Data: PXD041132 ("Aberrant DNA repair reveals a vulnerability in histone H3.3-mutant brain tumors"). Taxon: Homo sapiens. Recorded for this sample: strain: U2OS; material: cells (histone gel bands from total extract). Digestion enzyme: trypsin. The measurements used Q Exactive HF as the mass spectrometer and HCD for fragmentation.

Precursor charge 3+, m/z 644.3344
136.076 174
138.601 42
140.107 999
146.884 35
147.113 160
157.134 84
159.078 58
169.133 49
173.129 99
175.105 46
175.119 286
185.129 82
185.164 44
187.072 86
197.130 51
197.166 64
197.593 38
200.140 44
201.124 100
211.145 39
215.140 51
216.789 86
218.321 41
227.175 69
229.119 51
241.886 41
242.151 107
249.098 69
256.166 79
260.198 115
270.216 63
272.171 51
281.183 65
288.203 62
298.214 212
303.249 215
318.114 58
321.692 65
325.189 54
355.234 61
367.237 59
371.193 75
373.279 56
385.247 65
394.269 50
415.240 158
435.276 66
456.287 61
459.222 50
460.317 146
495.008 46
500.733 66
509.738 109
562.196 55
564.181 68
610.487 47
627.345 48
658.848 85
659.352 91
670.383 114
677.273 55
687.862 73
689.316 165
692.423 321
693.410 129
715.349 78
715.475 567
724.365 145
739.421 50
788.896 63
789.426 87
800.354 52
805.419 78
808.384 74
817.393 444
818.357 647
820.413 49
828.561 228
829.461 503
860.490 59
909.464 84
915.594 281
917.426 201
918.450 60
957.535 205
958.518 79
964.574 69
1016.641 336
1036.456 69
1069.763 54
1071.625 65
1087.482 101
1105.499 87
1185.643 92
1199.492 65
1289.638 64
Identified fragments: 829.461 y7, 817.393 y14^2+, 692.423 y6, 175.119 y1, 298.214 b2, 957.535 y8, 415.240 y7^2+, 724.365 y12^2+, 1185.643 y10, 659.352 y11^2+ M+1, 658.848 y11^2+, 909.464 y15^2+, 715.349 y12-H2O^2+, 371.193 int K(prop)GE, 808.384 y14-H2O^2+, 435.276 y3, 281.183 b2-NH3, 788.896 y13^2+, 270.216 a2, 288.203 y2, 355.234 b3, 318.114 int GEM
Peptide call: LK(prop)GEMMDLQHGSLFLR (very likely)
Modified residues: propionylation on K2 | Chemical formula: C85H139N23O24S2 | Monoisotopic mass: 1929.9805 Da | Precursor error: +0.5 ppm | Explained intensity: 29% | Backbone bonds with an ion: 12 of 15 | Source protein: L-lactate dehydrogenase A chain (LDHA, P00338) | Location: 58-73 | Protein's organism: Homo sapiens | Residues whose order the peaks leave open: D7-L8, G11-L13